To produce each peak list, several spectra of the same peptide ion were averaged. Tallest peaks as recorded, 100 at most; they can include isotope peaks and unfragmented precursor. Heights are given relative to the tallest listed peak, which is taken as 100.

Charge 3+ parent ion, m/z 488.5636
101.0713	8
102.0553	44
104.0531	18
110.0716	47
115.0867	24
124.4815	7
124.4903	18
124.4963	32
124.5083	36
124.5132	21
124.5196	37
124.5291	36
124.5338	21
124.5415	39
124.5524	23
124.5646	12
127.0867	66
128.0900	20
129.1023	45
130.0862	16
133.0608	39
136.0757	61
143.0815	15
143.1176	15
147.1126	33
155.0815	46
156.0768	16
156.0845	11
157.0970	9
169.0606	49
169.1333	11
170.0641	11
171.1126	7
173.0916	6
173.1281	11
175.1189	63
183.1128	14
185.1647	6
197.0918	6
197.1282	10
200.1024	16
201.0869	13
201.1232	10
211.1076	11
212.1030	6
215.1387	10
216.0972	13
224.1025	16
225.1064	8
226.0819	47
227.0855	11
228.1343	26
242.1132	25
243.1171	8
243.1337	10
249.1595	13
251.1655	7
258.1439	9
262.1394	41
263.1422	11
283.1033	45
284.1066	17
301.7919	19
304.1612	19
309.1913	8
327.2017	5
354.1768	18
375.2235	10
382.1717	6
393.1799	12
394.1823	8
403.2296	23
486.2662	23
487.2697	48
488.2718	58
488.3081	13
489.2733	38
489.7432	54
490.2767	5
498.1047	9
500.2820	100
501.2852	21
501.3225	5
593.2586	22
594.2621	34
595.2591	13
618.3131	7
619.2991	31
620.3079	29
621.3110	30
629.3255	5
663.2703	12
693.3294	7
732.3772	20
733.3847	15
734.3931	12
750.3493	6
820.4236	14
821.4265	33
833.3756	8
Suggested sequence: LNYSGEGNEPVER
Chance of being right: 99%
Modified residues: none
Calculated mass: 1462.6688 Da
Bond coverage: 6 of 12
Assigned peaks: 102.0553: immonium E; 136.0757: immonium Y; 175.1189: y1; 211.1076: b2-NH3; 228.1343: b2; 304.1612: y2; 403.2296: y3; 500.2820: y4; 501.2852: y4 iso1; 629.3255: y5

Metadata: Sampled organism(s): Escherichia coli. Fragmentation method: HCD.